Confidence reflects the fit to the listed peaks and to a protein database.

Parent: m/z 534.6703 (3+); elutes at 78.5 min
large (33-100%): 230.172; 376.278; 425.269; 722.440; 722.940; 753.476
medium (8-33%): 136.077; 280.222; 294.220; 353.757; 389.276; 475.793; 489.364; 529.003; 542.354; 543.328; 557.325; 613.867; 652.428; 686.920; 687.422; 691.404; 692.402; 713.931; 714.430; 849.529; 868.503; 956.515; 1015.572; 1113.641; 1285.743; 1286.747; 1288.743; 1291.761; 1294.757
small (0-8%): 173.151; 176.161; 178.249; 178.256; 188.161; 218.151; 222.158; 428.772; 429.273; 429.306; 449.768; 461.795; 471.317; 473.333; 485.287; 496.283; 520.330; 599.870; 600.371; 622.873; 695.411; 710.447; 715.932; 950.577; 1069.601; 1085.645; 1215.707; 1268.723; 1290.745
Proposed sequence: [TMT6plex]-K[TMT6plex]FDTYIK[TMT6plex] - 99%
Formula: C68[13C]12H127N12[15N]3O18
Theoretical neutral mass: 1600.9797 Da
Error: +5.8 ppm
Intensity explained: 44%
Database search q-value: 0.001
Source protein: Uncharacterized protein (Dhaf_4653, B8FXP9)
Measured neutral mass: 1600.989 Da
Peaks accounted for: y1 +K[TMT6plex] (376.278), y2 +I (489.364), y3 +Y (652.428), y4 +T (753.476), y5 +D (868.503), y6 +F (1015.572), b1++ +[TMT6plex]-K[TMT6plex] (294.220), b3 +FD (849.529), b3++ (425.269), b4 +T (950.577), b4++ (475.793), b5 +Y (1113.641), b5++ (557.325), b6++ +I (613.867), a5 (1085.645), imm. Y (136.077), whole tag (230.172)

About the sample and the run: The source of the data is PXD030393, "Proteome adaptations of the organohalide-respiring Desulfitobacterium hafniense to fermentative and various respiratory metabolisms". Origin (species): Desulfitobacterium hafniense DCB-2. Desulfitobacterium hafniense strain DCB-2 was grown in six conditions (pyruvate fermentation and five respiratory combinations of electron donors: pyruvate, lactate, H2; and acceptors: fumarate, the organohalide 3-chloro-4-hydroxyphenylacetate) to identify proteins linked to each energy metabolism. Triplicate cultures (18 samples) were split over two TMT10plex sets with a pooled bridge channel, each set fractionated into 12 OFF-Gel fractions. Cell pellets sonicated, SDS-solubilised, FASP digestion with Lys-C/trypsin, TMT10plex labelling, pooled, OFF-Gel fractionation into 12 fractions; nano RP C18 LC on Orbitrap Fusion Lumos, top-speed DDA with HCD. Sample conditions: strain: DCB-2; material: cells; extract: OFF-Gel peptide fraction; fraction: 11. Protein digestion was performed with trypsin. Measured on Orbitrap Fusion Lumos (HCD).